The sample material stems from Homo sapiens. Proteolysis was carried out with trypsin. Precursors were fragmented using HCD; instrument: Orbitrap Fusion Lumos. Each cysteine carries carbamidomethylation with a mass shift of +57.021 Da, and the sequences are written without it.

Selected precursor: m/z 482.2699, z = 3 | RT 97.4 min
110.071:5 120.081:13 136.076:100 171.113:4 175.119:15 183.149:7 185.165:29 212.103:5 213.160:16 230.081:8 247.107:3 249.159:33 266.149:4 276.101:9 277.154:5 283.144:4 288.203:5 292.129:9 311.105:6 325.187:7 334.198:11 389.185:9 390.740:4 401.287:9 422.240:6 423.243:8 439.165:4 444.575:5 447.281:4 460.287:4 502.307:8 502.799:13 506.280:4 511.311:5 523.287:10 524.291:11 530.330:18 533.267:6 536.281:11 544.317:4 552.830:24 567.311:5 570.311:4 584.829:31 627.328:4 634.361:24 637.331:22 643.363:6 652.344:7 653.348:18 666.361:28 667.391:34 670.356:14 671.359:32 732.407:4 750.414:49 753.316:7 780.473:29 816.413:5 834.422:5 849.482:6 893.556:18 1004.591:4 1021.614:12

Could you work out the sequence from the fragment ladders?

The 3+ precursor ion, m/z 482.2699, has neutral mass 1443.788 Da.

y-ion ladder, read starting at the C-terminus, from H2O plus a proton (19.018):
y1 175.119: +156.101 = R
y2 288.203: +113.084 = L/I
y3 401.287: +113.084 = L/I
y4 530.330: +129.043 = E
y5 667.391: +137.061 = H
y6 780.473: +113.082 = L/I
y7 893.556: +113.083 = L/I
y8 1021.614: +128.058 = Q
From the last y ion to the whole peptide (MH+): 423.18 = a gap, left open

From these steps alone: [423.18]QLLHELLR. Read L as L or I.

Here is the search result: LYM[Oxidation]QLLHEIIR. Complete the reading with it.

The gap of 423.18 is LYM[Oxidation], calculated 423.183.
Peptide mass: 1443.791 Da (calculated).

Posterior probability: 0.99
Assignments: 110.07 = Imm-H; 136.08 = Imm-Y; 175.12 = y1; 249.16 = a2; 276.10 = internal M[Oxidation]Q; 277.15 = b2; 288.20 = y2; 311.11 = internal YM[Oxidation]; 334.20 = y5++; 389.19 = internal M[Oxidation]QL; 390.74 = y6++; 401.29 = y3; 439.17 = internal YM[Oxidation]Q; 444.58 = y10+++; 447.28 = y7++; 502.31 = y8-H2O++; 502.80 = y8-NH3++; 511.31 = y8++; 530.33 = y4; 552.83 = y9-CH4SO++; 584.83 = y9++; 627.33 = b10-NH3++; 634.36 = y10-CH4SO++; 666.36 = y10++; 667.39 = y5; 780.47 = y6; 893.56 = y7; 1004.59 = y8-NH3; 1021.61 = y8